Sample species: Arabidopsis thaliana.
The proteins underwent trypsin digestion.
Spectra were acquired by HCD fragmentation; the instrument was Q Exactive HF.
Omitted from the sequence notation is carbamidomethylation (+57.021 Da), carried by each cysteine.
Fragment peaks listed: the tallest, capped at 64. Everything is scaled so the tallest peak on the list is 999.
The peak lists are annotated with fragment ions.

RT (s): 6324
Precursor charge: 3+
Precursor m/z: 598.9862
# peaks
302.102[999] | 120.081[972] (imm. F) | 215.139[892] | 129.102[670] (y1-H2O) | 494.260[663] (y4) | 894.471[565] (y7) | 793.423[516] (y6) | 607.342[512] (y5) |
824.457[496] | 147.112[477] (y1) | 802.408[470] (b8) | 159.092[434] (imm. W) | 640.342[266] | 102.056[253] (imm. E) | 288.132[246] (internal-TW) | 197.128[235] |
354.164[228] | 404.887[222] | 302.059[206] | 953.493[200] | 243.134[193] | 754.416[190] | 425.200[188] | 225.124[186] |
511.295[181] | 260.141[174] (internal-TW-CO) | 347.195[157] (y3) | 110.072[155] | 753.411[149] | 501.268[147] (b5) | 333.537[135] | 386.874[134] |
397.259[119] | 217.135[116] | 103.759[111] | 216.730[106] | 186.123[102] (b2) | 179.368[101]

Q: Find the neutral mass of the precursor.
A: It comes to 1793.937 Da, via (m/z − 1.00728) × 3.

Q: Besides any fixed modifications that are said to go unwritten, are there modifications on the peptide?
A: No, none.

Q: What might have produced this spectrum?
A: GKVTDPFGVTWIFAEK (0.99)

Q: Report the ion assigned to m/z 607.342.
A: m/z 607.342 is assigned as y5, that is, the last 5 residues (IFAEK), charge 1+.